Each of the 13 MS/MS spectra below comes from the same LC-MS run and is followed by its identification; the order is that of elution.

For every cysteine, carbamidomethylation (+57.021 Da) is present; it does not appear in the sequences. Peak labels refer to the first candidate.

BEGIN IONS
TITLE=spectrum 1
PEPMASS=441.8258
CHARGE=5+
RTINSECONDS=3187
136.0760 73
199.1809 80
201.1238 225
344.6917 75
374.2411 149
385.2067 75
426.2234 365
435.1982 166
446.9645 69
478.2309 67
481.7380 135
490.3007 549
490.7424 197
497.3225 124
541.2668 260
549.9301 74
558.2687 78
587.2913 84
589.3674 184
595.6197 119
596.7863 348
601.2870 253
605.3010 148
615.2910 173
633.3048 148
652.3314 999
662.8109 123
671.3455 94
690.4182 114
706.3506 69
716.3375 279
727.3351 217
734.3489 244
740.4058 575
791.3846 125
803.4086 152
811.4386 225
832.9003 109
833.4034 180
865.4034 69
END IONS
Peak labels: 344.6917 [y5^2] | 426.2234 [y6^2 +Y] | 490.7424 [y7^2 +E] | 541.2668 [y8^2 +T] | 605.3010 [y9^2 +Q] | 662.8109 [y10^2 +D] | 727.3351 [y11^2 +E] | 791.3846 [y12^2 +K] | 587.2913 [b14^3] | 558.2687 [y4-17] | 671.3455 [y5-17] | 481.7380 [y7-18^2] | 596.7863 [y9-17^2] | 199.1809 [a2] | 136.0760 [imm Y]
ID: IILHM(+15.99)KEDQTEYLEDRR (confidence 99%)
PTMs: oxidation on M5
Error: +1.4 ppm
Backbone bonds with an ion: 9 of 16
Protein: Heat shock protein 90 (BN1205_082150, A0A0F7V6Y1)
Residues: 175-191
Organism: Toxoplasma gondii

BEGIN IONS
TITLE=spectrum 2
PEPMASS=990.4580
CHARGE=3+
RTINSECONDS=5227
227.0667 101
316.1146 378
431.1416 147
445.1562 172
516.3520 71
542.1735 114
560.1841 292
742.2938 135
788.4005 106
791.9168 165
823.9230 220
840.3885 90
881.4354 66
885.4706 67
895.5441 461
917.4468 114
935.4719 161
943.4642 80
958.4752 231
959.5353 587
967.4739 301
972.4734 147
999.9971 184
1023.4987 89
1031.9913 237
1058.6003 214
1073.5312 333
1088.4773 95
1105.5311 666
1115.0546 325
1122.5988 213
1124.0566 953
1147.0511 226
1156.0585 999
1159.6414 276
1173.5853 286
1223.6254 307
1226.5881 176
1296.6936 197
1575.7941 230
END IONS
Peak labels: 516.3520 [y5] | 959.5353 [y9] | 1122.5988 [y10 +Y] | 1575.7941 [y15] | 788.4005 [y15^2] | 823.9230 [y16^2 +A] | 881.4354 [y17^2 +D] | 967.4739 [y19^2 +TA] | 1031.9913 [y20^2 +E] | 1105.5311 [y21^2 +F] | 1156.0585 [y22^2 +T] | 316.1146 [b3 +(+42.01)-SDA] | 445.1562 [b4 +E] | 560.1841 [b5 +D] | 1058.6003 [y10-64] | 1159.6414 [y11-64] | 791.9168 [y16-64^2] | 935.4719 [y19-64^2] | 958.4752 [y19-18^2] | 999.9971 [y20-64^2] | 1073.5312 [y21-64^2] | 1124.0566 [y22-64^2] | 1147.0511 [y22-18^2] | 227.0667 [b2-18] | 542.1735 [b5-18] | 742.2938 [b7-18] | 431.1416 [int DAED]
ID: (+42.01)-SDAEDVTFETADAGASHTYPM(+15.99)QAGAIKK (confidence 99%)
PTMs: acetylation on the N-terminus and oxidation on M21
Error: +4.2 ppm
Backbone bonds with an ion: 13 of 27
Protein: Eukaryotic translation initiation factor 5A (BN1205_000540, A0A0F7V824)
Residues: 2-29
Organism: Toxoplasma gondii

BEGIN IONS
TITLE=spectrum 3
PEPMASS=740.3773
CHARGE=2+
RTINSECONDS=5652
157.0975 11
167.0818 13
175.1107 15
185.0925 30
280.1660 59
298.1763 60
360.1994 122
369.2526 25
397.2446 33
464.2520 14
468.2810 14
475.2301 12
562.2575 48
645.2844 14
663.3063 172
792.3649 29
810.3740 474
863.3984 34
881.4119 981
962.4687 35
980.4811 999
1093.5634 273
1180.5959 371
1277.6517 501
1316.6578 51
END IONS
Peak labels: 360.1994 [y3 +GQR] | 475.2301 [y4 +D] | 562.2575 [y5 +S] | 663.3063 [y6 +T] | 810.3740 [y7 +F] | 881.4119 [y8 +A] | 980.4811 [y9 +V] | 1093.5634 [y10 +I] | 1180.5959 [y11 +S] | 1277.6517 [y12 +P] | 792.3649 [y7-18] | 863.3984 [y8-18] | 962.4687 [y9-18] | 185.0925 [b2-18] | 175.1107 [a2] | 280.1660 [int PSI-18] | 298.1763 [int PSI] | 397.2446 [int PSIV] | 468.2810 [int PSIVA]
ID: TTPSIVAFTSDGQR (confidence 99%)
PTMs: none
Error: +2.4 ppm
Backbone bonds with an ion: 10 of 13
Protein: Heat shock protein (BN1205_000570, B6KHU4)
Residues: 140-153
Organism: Toxoplasma gondii

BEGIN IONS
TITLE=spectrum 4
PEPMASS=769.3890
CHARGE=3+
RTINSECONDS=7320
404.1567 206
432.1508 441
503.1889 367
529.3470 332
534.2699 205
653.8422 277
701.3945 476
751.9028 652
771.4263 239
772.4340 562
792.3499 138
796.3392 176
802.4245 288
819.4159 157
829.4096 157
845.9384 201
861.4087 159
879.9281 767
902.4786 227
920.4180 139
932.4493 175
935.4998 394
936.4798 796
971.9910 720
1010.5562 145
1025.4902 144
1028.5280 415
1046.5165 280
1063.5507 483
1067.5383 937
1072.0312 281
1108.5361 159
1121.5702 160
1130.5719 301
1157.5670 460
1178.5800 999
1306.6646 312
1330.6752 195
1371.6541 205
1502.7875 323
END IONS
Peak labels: 1010.5562 [y10] | 829.4096 [y15^2] | 879.9281 [y16^2 +T] | 936.4798 [y17^2 +I] | 971.9910 [y18^2 +A] | 1028.5280 [y19^2 +L] | 1072.0312 [y20^2 +S] | 1063.5507 [y20-17^2]
ID: YSLAITCSREDEPLGTAGPIR (confidence 90%)
PTMs: only the fixed ones
Error: +3.4 ppm
Backbone bonds with an ion: 7 of 20

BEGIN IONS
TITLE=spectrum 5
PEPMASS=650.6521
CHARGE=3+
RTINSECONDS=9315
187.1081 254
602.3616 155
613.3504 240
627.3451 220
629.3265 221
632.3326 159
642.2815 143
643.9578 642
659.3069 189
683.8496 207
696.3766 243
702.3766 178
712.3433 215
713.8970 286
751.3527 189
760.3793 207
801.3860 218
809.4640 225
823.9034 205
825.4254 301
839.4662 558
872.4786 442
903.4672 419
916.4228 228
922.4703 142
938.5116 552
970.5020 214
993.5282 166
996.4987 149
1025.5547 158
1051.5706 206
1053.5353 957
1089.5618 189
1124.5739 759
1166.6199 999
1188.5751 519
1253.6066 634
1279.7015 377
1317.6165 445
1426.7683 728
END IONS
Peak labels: 613.3504 [y4] | 760.3793 [y5 +M(+15.99)] | 1188.5751 [y9] | 1317.6165 [y10 +E] | 659.3069 [y10^2] | 809.4640 [y6-64] | 938.5116 [y7-64] | 1124.5739 [y9-64] | 801.3860 [b8-18]
ID: ADGYILEGEELM(+15.99)FYKR (confidence 90%)
PTMs: oxidation on M12
Error: +5.3 ppm
Backbone bonds with an ion: 4 of 15
Protein: 40S ribosomal protein S8 (BN1205_006420, B6KGK3)
Residues: 182-197
Organism: Toxoplasma gondii

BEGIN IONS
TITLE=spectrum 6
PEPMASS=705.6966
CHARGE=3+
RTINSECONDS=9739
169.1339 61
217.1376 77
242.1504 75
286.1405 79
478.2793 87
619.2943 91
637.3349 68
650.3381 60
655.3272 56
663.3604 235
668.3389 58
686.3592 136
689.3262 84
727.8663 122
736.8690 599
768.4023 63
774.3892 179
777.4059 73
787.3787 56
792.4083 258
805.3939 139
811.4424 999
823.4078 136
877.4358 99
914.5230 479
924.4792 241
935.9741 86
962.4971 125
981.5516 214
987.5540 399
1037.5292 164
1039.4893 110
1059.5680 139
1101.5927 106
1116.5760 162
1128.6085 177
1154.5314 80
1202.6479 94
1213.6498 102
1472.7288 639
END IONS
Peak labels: 686.3592 [y6] | 823.4078 [y7 +H] | 1037.5292 [y9 +LT] | 1472.7288 [y14] | 736.8690 [y14^2] | 935.9741 [y18^2] | 668.3389 [y6-18] | 805.3939 [y7-18] | 727.8663 [y14-18^2] | 217.1376 [a2] | 286.1405 [int GLD]
ID: IMGLDLPSGGHLTHGFYTAK (confidence 90%)
PTMs: none
Error: +2.9 ppm
Backbone bonds with an ion: 5 of 19
Protein: Serine hydroxymethyltransferase (BN1205_063010, B9Q6U0)
Residues: 266-285
Organism: Toxoplasma gondii

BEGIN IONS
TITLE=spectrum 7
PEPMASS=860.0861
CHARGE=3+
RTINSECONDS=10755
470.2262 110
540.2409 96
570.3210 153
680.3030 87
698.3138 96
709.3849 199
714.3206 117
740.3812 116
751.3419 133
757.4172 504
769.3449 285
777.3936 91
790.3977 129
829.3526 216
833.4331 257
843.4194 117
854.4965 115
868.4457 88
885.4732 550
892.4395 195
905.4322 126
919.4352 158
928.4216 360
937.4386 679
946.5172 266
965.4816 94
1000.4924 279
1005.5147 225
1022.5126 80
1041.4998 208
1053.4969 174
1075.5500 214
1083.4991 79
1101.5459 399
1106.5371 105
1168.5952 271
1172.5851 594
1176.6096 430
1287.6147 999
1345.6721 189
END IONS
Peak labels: 757.4172 [y5] | 885.4732 [y6 +Q] | 1000.4924 [y7 +D] | 1101.5459 [y8 +T] | 1172.5851 [y9 +A] | 1287.6147 [y10 +D] | 540.2409 [b7] | 698.3138 [b9 +AS] | 769.3449 [b10 +A] | 937.4386 [b12 +PA] | 740.3812 [y5-17] | 868.4457 [y6-17] | 680.3030 [b9-18] | 751.3419 [b10-18] | 919.4352 [b12-18] | 470.2262 [int PASVD]
ID: APAGDGAASAPAPASVDATDQPWWLR (confidence 90%)
PTMs: none
Error: +4.5 ppm
Backbone bonds with an ion: 10 of 25

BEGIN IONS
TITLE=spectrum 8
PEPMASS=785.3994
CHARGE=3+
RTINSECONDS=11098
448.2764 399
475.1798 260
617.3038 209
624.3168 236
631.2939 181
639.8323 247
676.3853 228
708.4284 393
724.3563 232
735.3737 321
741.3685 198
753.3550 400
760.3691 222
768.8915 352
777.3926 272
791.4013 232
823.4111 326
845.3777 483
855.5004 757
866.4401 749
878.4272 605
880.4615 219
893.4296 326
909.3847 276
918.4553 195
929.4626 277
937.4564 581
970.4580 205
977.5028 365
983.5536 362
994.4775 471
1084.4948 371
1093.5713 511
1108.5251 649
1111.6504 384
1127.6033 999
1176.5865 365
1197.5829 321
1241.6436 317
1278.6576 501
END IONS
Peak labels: 448.2764 [y4] | 708.4284 [y6 +FI] | 855.5004 [y7 +F] | 983.5536 [y8 +Q] | 1127.6033 [y10 +GS] | 1241.6436 [y11 +N] | 777.3926 [y14^2 +PNT] | 768.8915 [y14-17^2] | 994.4775 [b11-18]
ID: GVISMANAGPNTNGSQFFITTVK (confidence 90%)
PTMs: none
Error: +1.2 ppm
Backbone bonds with an ion: 7 of 22
Protein: Peptidyl-prolyl cis-trans isomerase (BN1205_051860, B9PYI6)
Residues: 109-131
Organism: Toxoplasma gondii

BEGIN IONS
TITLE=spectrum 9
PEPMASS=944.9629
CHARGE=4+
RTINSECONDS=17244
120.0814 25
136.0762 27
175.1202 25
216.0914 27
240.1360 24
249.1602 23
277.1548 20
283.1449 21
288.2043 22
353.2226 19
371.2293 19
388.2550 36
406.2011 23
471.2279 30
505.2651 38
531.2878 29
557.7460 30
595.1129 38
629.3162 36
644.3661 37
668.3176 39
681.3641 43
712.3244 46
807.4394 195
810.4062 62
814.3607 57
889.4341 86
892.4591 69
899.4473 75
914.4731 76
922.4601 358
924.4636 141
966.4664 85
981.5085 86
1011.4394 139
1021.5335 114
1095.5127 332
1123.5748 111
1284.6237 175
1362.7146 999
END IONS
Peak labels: 175.1202 [y1 +R] | 288.2043 [y2 +L] | 531.2878 [y4 +NE] | 644.3661 [y5 +L] | 807.4394 [y6 +Y] | 922.4601 [y7 +D] | 1021.5335 [y8 +V] | 1095.5127 [y18^2] | 277.1548 [b2 +YL] | 406.2011 [b3 +E] | 505.2651 [b4 +V] | 249.1602 [a2] | 136.0762 [imm Y]
ID: YLEVVLNTLQQASQAQVDKSDYDM(+15.99)VDYLNELR (confidence 90%)
PTMs: oxidation on M24
Error: -0.7 ppm
Backbone bonds with an ion: 11 of 31
Protein: Importin subunit beta-1 (KPNB1, Q14974)
Residues: 731-762
Organism: Homo sapiens

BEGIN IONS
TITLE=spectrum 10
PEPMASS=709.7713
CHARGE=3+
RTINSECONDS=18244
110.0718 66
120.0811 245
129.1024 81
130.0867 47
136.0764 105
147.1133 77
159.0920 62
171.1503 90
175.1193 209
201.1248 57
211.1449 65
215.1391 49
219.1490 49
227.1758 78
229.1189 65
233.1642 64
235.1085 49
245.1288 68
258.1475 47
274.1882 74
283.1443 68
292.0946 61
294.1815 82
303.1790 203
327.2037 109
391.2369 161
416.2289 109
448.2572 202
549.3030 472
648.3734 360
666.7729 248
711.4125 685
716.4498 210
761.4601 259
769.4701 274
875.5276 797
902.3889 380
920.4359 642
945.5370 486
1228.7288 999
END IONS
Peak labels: 147.1133 [y1 +K] | 294.1815 [y2 +F] | 391.2369 [y3 +P] | 448.2572 [y4 +G] | 549.3030 [y5 +T] | 648.3734 [y6 +V] | 761.4601 [y7 +L] | 1228.7288 [y12] | 129.1024 [y1-18] | 130.0867 [y1-17] | 171.1503 [a2] | 258.1475 [int SGL] | 120.0811 [imm F]
ID: VVFLKQLAPSGLLLVTGPFK (confidence 90%)
PTMs: none
Error: +2.5 ppm
Backbone bonds with an ion: 8 of 19

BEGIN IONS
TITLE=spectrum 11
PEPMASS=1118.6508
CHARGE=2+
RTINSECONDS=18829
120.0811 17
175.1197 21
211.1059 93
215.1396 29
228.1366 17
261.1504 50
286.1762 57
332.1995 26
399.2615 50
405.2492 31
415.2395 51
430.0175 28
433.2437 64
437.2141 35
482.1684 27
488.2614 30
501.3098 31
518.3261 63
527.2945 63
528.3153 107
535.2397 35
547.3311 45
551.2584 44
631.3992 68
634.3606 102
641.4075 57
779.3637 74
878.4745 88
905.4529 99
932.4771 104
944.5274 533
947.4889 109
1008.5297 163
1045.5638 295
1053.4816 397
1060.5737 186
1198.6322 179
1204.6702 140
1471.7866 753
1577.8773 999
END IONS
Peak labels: 634.3606 [y5] | 947.4889 [y8 +NAQ] | 1060.5737 [y9 +I] | 1577.8773 [y14] | 215.1396 [b2 +TL] | 286.1762 [b3 +A] | 433.2437 [b4 +F] | 415.2395 [b4-18] | 528.3153 [b5-18] | 641.4075 [b6-18] | 405.2492 [a4] | 120.0811 [imm F]
ID: TLAFLLPAIVHINAQPYLNK (confidence 90%)
PTMs: none
Error: +4.1 ppm
Backbone bonds with an ion: 7 of 19
Protein: RNA helicase (BN1205_060670, B9PVZ6)
Residues: 180-199
Organism: Toxoplasma gondii

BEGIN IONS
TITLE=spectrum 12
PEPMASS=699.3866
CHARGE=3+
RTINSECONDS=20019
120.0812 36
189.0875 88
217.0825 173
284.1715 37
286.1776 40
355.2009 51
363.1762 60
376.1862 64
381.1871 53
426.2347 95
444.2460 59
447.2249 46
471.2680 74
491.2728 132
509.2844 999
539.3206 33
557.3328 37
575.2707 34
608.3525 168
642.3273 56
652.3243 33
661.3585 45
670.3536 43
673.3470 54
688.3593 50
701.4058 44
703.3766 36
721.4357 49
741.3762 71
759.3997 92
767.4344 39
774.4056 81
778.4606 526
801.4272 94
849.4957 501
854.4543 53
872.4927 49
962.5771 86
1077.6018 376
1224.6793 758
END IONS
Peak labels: 284.1715 [y2 +HK] | 509.2844 [y5 +PGA] | 608.3525 [y6 +V] | 721.4357 [y7 +L] | 778.4606 [y8 +G] | 849.4957 [y9 +A] | 962.5771 [y10 +I] | 1077.6018 [y11 +D] | 1224.6793 [y12 +F] | 217.0825 [b2 +SE] | 575.2707 [b6] | 688.3593 [b7 +L] | 759.3997 [b8 +A] | 741.3762 [b8-18] | 854.4543 [b9-18] | 189.0875 [a2] | 286.1776 [int ATL] | 363.1762 [int PGAH] | 376.1862 [int IFD] | 447.2249 [int AIFD] | 120.0812 [imm F]
ID: SEVSATLAIFDIAGLVPGAHK (confidence 99%)
PTMs: none
Error: +3.2 ppm
Backbone bonds with an ion: 13 of 20
Protein: Obg-like ATPase 1 (BN1205_031520, B9PZI4)
Residues: 81-101
Organism: Toxoplasma gondii

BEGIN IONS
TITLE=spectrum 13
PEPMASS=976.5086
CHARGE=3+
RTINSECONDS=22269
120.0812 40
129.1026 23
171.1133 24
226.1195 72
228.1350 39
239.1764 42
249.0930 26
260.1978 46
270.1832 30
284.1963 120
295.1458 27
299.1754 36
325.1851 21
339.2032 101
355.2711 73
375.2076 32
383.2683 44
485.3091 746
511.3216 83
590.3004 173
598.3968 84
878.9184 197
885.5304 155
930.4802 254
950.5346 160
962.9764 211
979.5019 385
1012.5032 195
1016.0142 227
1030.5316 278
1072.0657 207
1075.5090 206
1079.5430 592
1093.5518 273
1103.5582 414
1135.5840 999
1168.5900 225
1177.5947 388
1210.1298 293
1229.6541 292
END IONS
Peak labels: 260.1978 [y2 +IK] | 485.3091 [y4 +PQ] | 598.3968 [y5 +L] | 1012.5032 [y17^2] | 1135.5840 [y19^2 +FV] | 171.1133 [b2 +LG] | 284.1963 [b3 +L] | 383.2683 [b4 +V] | 511.3216 [b5 +Q] | 129.1026 [y1-18] | 355.2711 [a4] | 270.1832 [int GLV] | 339.2032 [int LPQ] | 120.0812 [imm F]
ID: LGLVQFFVLDEADRM(+15.99)LDM(+15.99)GFLPQIK (confidence 90%)
PTMs: oxidation on M15 and oxidation on M18
Error: +2.3 ppm
Backbone bonds with an ion: 9 of 24
Protein: RNA helicase (BN1205_067220, B9PMM2)
Residues: 389-413
Organism: Toxoplasma gondii

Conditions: Species in the dataset: Homo sapiens and Toxoplasma gondii RH. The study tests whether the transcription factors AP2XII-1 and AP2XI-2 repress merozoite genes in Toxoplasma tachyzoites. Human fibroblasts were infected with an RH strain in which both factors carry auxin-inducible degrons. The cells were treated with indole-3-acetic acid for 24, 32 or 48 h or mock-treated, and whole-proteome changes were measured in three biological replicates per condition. Recorded for this sample: strain: RH AP2XII-1 mAID / AP2XI-2 mAID; material: infected human foreskin fibroblast cells; genotype: AP2XII-1 and AP2XI-2 conditional double knockdown (auxin-inducible degron); treatment: indole-3-acetic acid (AP2 depletion); time: 48 h; medium: DMEM with 10% fetal bovine serum. The proteins were cleaved with trypsin. Source instrument: Q Exactive HF.